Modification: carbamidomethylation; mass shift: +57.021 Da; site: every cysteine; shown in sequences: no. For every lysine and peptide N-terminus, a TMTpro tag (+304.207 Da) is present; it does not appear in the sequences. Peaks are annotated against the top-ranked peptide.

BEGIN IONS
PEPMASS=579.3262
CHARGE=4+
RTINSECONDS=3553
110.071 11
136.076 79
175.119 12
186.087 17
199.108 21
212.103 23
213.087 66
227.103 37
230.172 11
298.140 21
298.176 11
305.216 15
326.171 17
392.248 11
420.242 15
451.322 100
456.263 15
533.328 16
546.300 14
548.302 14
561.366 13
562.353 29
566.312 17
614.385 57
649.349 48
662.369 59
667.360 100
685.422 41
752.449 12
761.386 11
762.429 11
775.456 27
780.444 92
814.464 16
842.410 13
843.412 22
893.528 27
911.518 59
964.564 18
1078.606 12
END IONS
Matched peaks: y1 +K (451.32), y2 +Y (614.39), y3 +A (685.42), y4 +E (814.46), y5 +P (911.52), y5++ (456.26), b1 +S (392.25), b3 +SS (566.31), b4 +T (667.36), b5 +I (780.44), b6 +I (893.53), b7 +A (964.56), b8 +N (1078.61), b3-H2O (548.30), b4-H2O (649.35), b5-H2O (762.43), a5 (752.45), internal AN (186.09), internal PE-CO (199.11), internal NP (212.10), internal PD (213.09), internal PE (227.10), internal PEA (298.14), internal PDI (326.17), immonium Y (136.08), intact tag (305.22)
Possible peptides:
1. SSSTIIANPDIPEAYK (firm, 99%)
Chemical formula: C91[13C]14H170N20[15N]4O33
Monoisotopic mass: 2313.2713 Da
Share of listed intensity explained: 78%
Bonds covered: 12 of 15
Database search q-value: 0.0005
Organism: Homo sapiens
Neutral mass: 2313.276 Da

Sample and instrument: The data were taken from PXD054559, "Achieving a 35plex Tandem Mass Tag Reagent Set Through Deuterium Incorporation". The sample comes from Homo sapiens. The study extends TMTpro isobaric tagging to a 35-plex set by adding deuterium-containing reporter variants, normalising non-deuterated and deuterated channels as separate sub-plexes joined by a bridge channel. The approach was applied to compare protein expression between human cell lines and to a cysteine chemoproteomics experiment for compounds binding Pin1 cysteine-113. Conditions of this sample: material: cells. Digestion: trypsin. Fragmentation used: HCD.